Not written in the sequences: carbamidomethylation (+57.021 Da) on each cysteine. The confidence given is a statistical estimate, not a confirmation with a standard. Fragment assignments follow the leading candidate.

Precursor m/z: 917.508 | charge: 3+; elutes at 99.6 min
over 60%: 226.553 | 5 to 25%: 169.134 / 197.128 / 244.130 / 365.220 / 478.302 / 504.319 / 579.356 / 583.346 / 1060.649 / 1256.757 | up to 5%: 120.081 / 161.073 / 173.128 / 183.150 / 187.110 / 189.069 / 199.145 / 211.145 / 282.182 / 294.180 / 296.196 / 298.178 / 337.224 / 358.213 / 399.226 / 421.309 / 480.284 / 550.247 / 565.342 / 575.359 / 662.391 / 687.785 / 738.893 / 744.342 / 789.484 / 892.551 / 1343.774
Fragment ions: 504.319 [y4] | 1256.757 [y12] | 1060.649 [y10] | 575.359 [y5] | 120.081 [Imm-F] | 294.180 [y2] | 1343.774 [y13] | 789.484 [y7] | 189.069 [b2] | 161.073 [a2]
ID: GMVTAYDVILSGSLSPVTGLTLAPIFK
Probability correct: 90%
PTMs: none
Chemical formula: C127H208N28O37S
Calculated mass: 2749.4976 Da
Share of listed intensity explained: 19%
From protein: Uncharacterized protein (CBS1_07155, A0AAE5XCQ6)
Location: 222-248
Taxon: Fervidobacterium changbaicum
Stretches of unproven order: G1-M2, V3-L14, P16-V17, T18-L20, T21-L22, P24-I25, F26-K27

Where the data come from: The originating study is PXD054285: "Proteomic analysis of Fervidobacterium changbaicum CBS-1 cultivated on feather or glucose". Sample: Fervidobacterium changbaicum. Sample details: strain: CBS-1; genome: CP026721. Proteolysis: trypsin. The peptides were measured on Orbitrap Exploris 480.